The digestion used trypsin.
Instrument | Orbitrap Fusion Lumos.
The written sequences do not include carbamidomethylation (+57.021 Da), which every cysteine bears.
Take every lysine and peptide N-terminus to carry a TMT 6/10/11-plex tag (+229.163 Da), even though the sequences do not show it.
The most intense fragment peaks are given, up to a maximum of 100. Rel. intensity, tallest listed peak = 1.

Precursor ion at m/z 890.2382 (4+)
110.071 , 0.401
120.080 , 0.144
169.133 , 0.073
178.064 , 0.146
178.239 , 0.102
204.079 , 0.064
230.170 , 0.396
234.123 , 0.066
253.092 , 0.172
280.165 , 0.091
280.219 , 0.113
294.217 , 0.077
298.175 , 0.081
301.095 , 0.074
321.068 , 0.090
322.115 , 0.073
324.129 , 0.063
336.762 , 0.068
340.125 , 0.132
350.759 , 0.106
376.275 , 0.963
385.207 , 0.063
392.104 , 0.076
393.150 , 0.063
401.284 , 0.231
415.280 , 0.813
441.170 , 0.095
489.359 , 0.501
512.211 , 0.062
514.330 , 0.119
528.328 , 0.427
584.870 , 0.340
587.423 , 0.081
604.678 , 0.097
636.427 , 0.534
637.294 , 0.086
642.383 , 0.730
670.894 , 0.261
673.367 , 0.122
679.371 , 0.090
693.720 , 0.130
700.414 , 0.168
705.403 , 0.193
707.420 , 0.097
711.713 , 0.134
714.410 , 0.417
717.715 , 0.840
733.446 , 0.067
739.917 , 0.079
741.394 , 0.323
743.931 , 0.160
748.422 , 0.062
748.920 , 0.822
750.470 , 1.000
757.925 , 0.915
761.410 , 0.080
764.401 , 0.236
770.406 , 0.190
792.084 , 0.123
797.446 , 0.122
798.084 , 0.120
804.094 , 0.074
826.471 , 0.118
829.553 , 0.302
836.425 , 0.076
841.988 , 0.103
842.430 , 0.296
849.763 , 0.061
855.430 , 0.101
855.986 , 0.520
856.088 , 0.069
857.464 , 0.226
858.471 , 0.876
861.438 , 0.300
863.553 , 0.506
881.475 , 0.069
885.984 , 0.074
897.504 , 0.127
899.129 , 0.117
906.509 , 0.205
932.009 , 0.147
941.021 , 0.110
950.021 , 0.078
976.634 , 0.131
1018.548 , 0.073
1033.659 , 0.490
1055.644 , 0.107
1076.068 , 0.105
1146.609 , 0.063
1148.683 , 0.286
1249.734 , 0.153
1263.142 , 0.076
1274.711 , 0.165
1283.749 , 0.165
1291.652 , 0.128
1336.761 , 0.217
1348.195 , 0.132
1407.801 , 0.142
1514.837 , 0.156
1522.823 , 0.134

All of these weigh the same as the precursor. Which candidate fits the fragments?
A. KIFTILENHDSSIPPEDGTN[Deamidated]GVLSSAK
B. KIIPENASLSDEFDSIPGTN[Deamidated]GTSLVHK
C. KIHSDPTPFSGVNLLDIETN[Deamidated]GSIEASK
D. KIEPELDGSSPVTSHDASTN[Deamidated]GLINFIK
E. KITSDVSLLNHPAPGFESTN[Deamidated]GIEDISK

Candidate D. b and y ions matched in the spectrum: 4 for A, 4 for B, 5 for C, 42 for D and 5 for E.

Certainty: 99%
Matched peaks: 110.071 = imm H, 120.080 = imm F, 230.170 = intact tag, 253.092 = internal-HD, 280.165 = internal-PVT-H2O, 294.217 = b1²⁺, 298.175 = internal-PVT, 322.115 = internal-SHD-H2O, 324.129 = internal-HDA, 340.125 = internal-SHD, 350.759 = b2²⁺, 376.275 = y1, 385.207 = internal-SPVT, 415.280 = b3²⁺, 441.170 = internal-TSHD, 489.359 = y2, 528.328 = b5²⁺, 584.870 = b6²⁺, 587.423 = b1, 636.427 = y3, 637.294 = internal-PVTSHD, 642.383 = b7²⁺, 670.894 = b8²⁺, 679.371 = b15³⁺, 705.403 = b9-H2O²⁺, 714.410 = b9²⁺, 717.715 = b16³⁺, 733.446 = y4-NH3, 741.394 = b17³⁺, 748.920 = b10-H2O²⁺, 750.470 = y4, 757.925 = b10²⁺, 770.406 = b18³⁺, 797.446 = b11-H2O²⁺, 804.094 = b19³⁺, 829.553 = b3, 842.430 = b20³⁺, 855.986 = b12²⁺, 861.438 = b21³⁺, 863.553 = y5, 885.984 = prec-NH3⁴⁺, 897.504 = b13-H2O²⁺, 899.129 = b22³⁺, 906.509 = b13²⁺, 941.021 = b14-H2O²⁺, 950.021 = b14²⁺, 976.634 = y6, 1018.548 = b15²⁺, 1033.659 = y7, 1055.644 = b5, 1076.068 = b16²⁺, 1148.683 = y8, 1249.734 = y9, 1263.142 = b20²⁺, 1283.749 = b7, 1291.652 = b21²⁺, 1336.761 = y10, 1348.195 = b22²⁺, 1407.801 = y11, 1514.837 = b10, 1522.823 = y12